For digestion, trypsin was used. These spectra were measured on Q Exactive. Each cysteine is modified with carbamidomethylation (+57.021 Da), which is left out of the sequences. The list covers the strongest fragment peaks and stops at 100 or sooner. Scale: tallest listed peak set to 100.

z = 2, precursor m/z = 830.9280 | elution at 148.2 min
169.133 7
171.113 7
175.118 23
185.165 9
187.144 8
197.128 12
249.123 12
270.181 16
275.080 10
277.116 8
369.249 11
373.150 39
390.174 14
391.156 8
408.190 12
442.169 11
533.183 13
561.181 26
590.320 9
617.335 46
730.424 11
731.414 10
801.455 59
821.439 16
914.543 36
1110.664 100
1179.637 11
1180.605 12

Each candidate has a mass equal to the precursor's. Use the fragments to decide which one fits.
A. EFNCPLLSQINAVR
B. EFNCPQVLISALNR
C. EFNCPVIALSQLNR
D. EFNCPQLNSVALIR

C; EFNCPVIALSQLNR. Counting the matched b and y ions gives 4 for A, 4 for B, 8 for C and 4 for D.

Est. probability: 99%
Peaks accounted for: y1 = 175.118, y5 = 617.335, y6 = 730.424, y7 = 801.455, y8 = 914.543, y10 = 1110.664, b2 = 277.116, b3 = 391.156, b3-H2O = 373.150, b4-H2O = 533.183, a2 = 249.123, internal-PV-CO = 169.133, internal-PV = 197.128, internal-NC = 275.080